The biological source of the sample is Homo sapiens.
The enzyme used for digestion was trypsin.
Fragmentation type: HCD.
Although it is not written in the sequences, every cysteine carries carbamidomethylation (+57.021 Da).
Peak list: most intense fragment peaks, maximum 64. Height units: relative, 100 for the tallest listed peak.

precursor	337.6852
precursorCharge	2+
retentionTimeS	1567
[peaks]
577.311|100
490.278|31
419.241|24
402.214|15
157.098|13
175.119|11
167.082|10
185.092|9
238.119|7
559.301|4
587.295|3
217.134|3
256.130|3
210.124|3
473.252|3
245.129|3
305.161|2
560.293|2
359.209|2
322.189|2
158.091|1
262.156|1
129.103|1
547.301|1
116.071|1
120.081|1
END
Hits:
* PSAPFR (0.99)
Modifications: none
Theoretical neutral mass: 673.3548 Da
Precursor mass error: +1.6 ppm
Cleavages seen: 5 of 5
Source protein: G-protein coupled receptor family C group 5 member B (GPRC5B, Q9NZH0)
Protein positions: 367-372
Organism: Homo sapiens
Measured neutral mass: 673.356 Da
Marked peaks: 577.31 y5, 490.28 y4, 419.24 y3, 402.21 y3-NH3, 157.10 a2, 175.12 y1, 167.08 b2-H2O, 185.09 b2, 238.12 b3-H2O, 559.30 y5-H2O, 217.13 PF-CO internal, 256.13 b3, 473.25 y4-NH3, 245.13 PF internal, 305.16 y2-NH3, 322.19 y2, 158.09 y1-NH3, 120.08 F immonium